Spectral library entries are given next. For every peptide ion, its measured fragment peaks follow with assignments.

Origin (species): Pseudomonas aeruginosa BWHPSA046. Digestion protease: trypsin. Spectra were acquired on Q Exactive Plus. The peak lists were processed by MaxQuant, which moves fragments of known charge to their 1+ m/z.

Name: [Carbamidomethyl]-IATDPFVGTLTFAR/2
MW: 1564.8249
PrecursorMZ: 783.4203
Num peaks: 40
110.071 4
120.081 10 Imm-F
127.087 6
129.102 3
136.075 8
143.118 55 a1
159.077 3 int. GT
159.092 7
175.119 9 y1
197.129 4
214.155 32 a2
219.081 3
228.135 4
242.150 25 b2
245.129 3 int. PF
308.198 3
343.198 5 b3
401.215 9
440.214 6 b4-H2O
458.225 9 b4
761.342 3
765.427 20 y7
766.414 4
774.428 4
779.365 4
863.436 18
864.457 11
878.438 4
1011.558 5 y9
1016.555 6
1062.491 8
1073.573 15
1108.615 100 y10
1170.627 46
1175.571 7
1202.648 3
1223.644 14 y11
1324.691 32 y12
1349.723 5
1395.731 11 y13
Match probability: 85%

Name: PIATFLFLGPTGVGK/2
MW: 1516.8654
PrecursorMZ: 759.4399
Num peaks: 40
110.072 6
120.081 11 Imm-F
127.087 17
129.103 9 y1-H2O
136.076 7
159.092 9
159.113 8
175.119 5
183.149 100 a2
187.108 5 y2-NH3
204.133 13 y2
211.144 54 b2
233.129 5
282.181 35 b3
299.060 20
359.027 12
360.223 6 y4
365.219 13 b4-H2O
383.227 16 b4
412.220 7 int. PTGVG
502.303 6 a5
512.286 9 b5-H2O
530.298 7 b5
558.327 22 y6
615.343 69 y7
643.379 13 b6
716.414 12
727.424 18
728.426 35 y8
742.398 5
772.435 5 b7-H2O
798.464 16
875.497 56 y9
897.528 7
913.484 5
988.577 24 y10
1135.647 27 y11
1236.694 15 y12
1237.682 9
1307.730 57 y13
Match probability: 99%

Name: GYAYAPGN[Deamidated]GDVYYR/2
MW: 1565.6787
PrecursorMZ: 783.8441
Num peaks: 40
110.071 8
120.081 8
127.087 12 int. PG-CO
129.102 6
136.075 22 Imm-Y
147.076 5
147.113 5
155.082 4 int. PG
159.091 8
169.096 6 int. AP
175.119 17 y1
193.097 7 a2
207.113 5 int. YA-CO
221.092 12 b2
235.107 5 int. YA
258.108 4
292.129 24 b3
318.145 5
338.181 6 y2
363.166 10
427.203 3
481.208 4
498.238 6
541.258 9
560.280 5
600.315 6 y4
683.291 4
716.566 4
722.335 5
741.335 33
762.849 4
766.355 8
767.314 70
772.364 16 y6
878.436 13
944.419 5 y8
961.448 4
991.515 4
1041.464 100 y9
1112.502 14 y10
Match probability: 98%